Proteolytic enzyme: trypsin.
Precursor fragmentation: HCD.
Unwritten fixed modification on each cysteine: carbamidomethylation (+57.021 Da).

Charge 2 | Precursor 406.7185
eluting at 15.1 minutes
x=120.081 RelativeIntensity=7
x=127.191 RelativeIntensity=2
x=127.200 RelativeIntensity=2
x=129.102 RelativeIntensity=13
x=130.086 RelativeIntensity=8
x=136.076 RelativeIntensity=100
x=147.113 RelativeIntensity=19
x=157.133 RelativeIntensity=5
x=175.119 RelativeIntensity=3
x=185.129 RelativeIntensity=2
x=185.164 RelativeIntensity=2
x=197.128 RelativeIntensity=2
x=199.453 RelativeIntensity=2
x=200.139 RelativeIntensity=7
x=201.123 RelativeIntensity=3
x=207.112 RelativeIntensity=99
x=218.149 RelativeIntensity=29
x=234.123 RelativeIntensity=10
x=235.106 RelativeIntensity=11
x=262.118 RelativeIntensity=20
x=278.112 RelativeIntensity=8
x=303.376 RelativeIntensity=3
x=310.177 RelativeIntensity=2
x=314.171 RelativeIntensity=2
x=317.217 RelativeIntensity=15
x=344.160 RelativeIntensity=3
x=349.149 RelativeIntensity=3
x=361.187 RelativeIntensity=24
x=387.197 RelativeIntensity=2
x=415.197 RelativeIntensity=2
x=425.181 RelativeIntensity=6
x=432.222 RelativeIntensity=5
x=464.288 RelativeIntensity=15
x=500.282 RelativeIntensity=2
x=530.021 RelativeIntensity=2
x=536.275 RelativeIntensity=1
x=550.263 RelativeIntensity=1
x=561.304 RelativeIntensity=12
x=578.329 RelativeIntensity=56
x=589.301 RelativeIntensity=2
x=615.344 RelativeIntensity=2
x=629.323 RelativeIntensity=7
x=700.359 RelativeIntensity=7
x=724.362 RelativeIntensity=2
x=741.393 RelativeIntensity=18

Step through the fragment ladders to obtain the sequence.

The precursor ion at m/z 406.7185 carries charge 2+, so its neutral mass is 811.422 Da.

y ladder as read from the C-terminus, with water plus a proton (19.018) as the base:
y1 147.113: +128.095 = K
y2 218.149: +71.036 = A
y3 317.217: +99.068 = V
y4 464.288: +147.071 = F
y5 578.329: +114.041 = N
y6 741.393: +163.064 = Y
Step from the last y ion to MH+: 71.04 = A

b ions, from the N-terminus, starting at a proton (1.007):
b2 235.106: +234.099 = perhaps A + Y, or F + S, or H + P (order unknown)
b3 349.149: +114.043 = N

The match is AYNFVAK (calculated mass 811.423 Da).

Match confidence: confident, 99%
Ion assignments: 120.081: immonium F, 129.102: y1-H2O, 130.086: y1-NH3, 136.076: immonium Y, 147.113: y1, 200.139: y2-H2O, 201.123: y2-NH3, 207.112: a2, 218.149: y2, 234.123: int NF-CO, 235.106: b2, 262.118: int NF, 278.112: int YN, 317.217: y3, 349.149: b3, 361.187: int NFV, 425.181: int YNF, 432.222: int NFVA, 464.288: y4, 561.304: y5-NH3, 578.329: y5, 724.362: y6-NH3, 741.393: y6